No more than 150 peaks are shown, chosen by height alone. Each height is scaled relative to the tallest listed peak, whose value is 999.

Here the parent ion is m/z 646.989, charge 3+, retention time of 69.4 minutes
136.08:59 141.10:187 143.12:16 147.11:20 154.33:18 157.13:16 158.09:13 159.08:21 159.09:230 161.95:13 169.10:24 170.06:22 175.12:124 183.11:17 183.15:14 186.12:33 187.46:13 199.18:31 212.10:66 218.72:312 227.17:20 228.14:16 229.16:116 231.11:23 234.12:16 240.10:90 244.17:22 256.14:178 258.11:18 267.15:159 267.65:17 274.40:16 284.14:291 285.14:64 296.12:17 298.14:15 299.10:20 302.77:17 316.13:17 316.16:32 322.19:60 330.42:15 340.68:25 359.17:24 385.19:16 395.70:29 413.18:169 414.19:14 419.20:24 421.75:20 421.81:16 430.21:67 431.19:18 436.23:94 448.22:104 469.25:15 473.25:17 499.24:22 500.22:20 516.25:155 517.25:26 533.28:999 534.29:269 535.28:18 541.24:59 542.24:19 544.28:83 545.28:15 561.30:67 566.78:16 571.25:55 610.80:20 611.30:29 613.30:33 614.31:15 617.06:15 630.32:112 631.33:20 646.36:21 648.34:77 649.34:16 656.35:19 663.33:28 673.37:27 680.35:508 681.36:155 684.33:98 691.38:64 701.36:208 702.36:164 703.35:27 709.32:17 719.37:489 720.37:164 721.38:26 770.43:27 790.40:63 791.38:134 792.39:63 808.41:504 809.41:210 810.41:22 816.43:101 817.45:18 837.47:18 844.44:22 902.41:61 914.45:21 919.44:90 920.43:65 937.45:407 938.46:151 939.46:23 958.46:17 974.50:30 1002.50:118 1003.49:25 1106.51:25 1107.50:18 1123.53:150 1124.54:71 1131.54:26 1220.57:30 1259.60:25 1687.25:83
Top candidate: (cam)-KFDLSAPWEQFPNFR
ID confidence: 0.50
Alternatives: K(cam)FDLSAPWEQFPNFR 0.40
Localization is not certain.
Source protein: NADH dehydrogenase [ubiquinone] iron-sulfur protein 3, mitochondrial (ND-30, Q9VZU4)
Interpreted peaks, taking the likeliest candidate:
141.10  AP-CO internal
158.09  y_1-NH3
159.08  SA internal
159.09  immonium W
169.10  AP internal
175.12  y_1
186.12  b_1
212.10  PN internal
240.10  EQ-H2O internal
256.14  PW-CO internal
258.11  EQ internal
267.15  y_4++
267.65  y_4++ isotope
284.14  PW internal
285.14  PW internal isotope
316.13  WE internal
316.16  b_2-NH3
322.19  y_2
340.68  y_5++
359.17  FPN internal
413.18  PWE internal
414.19  PWE internal isotope
419.20  y_3-NH3
430.21  b_3-H2O
431.19  b_3-NH3
436.23  y_3
448.22  b_3
516.25  y_4-NH3
517.25  y_4-NH3 isotope
533.28  y_4
534.29  y_4 isotope
541.24  PWEQ internal
542.24  PWEQ internal isotope
544.28  b_4-NH3
545.28  b_4-NH3 isotope
561.30  b_4
610.80  y_9++
611.30  y_9++ isotope
630.32  b_5-H2O
663.33  y_5-NH3
680.35  y_5
681.36  y_5 isotope
691.38  a_6
701.36  b_6-H2O
702.36  b_6-H2O isotope
719.37  b_6
720.37  b_6 isotope
721.38  b_6 2nd isotope
791.38  y_6-NH3
792.39  y_6-NH3 isotope
808.41  y_6
809.41  y_6 isotope
816.43  b_7
919.44  y_7-H2O
920.43  y_7-NH3
937.45  y_7
938.46  y_7 isotope
939.46  y_7 2nd isotope
974.50  a_8
1002.50  b_8
1106.51  y_8-NH3
1123.53  y_8
1124.54  y_8 isotope
1131.54  b_9
1259.60  b_10

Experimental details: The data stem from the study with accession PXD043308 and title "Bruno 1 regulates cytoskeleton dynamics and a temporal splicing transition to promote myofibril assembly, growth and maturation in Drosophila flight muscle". This sample is of Drosophila melanogaster origin. Sample details: material: flight muscle. Peptides were produced with trypsin as the protease. Instrument used: Q Exactive HF. Fragmentation used: HCD.